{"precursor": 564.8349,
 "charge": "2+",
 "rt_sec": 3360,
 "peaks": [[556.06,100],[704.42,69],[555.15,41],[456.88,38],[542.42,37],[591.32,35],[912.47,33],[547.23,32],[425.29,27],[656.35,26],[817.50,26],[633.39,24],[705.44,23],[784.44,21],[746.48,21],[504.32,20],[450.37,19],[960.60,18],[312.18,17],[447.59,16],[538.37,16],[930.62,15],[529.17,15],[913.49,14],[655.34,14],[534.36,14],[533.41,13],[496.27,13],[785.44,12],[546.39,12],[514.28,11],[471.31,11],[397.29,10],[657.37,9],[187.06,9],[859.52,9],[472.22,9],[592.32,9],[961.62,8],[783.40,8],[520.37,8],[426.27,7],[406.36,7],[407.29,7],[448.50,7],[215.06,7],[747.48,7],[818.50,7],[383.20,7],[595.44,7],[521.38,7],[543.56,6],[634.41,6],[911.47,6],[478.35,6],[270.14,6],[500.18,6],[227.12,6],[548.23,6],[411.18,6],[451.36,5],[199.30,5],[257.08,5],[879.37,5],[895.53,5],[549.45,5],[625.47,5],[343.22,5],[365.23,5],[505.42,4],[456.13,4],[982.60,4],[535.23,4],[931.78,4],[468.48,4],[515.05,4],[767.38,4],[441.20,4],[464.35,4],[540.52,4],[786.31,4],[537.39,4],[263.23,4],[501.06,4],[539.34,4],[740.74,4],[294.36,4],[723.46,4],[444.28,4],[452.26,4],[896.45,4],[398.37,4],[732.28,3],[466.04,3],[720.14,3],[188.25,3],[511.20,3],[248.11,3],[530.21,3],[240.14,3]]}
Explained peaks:
- 504.32: y5
- 591.32: y6
- 704.42: y7
- 817.50: y8
- 930.62: y9
- 514.28: y10^2
- 312.18: b3
- 425.29: b4
- 538.37: b5
- 625.47: b6
- 783.40: b8
- 982.60: b10
- 456.88: y9-18^2
- 520.37: b5-18
- 397.29: a4
- 556.06: precursor-18^2
- 426.27: b4 M+1
- 505.42: y5 M+1
- 539.34: b5 M+1
- 592.32: y6 M+1
- 705.44: y7 M+1
- 818.50: y8 M+1
- 931.78: y9 M+1
Best hit: TPLIISGTAQK [99%]
Elemental formula: C50H89N13O16 | Calculated monoisotopic mass: 1127.6550 Da | Matched intensity: 40% | Organism: Thermaerobacillus caldiproteolyticus

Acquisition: Sample: Thermaerobacillus caldiproteolyticus. The sample: strain: 1A02591; material: culture supernatant (secretome); medium: casein medium (0.3% casein, 0.2% yeast extract, artificial seawater, pH 7.5); time: 12 h growth at 55°C; extract: TCA/acetone precipitated proteins, trypsin digest; genome: JAEILW000000000. The digestion used trypsin. MS/MS on LTQ Orbitrap Elite, fragmentation by CID. Fragment tolerance: 0.5 m/z.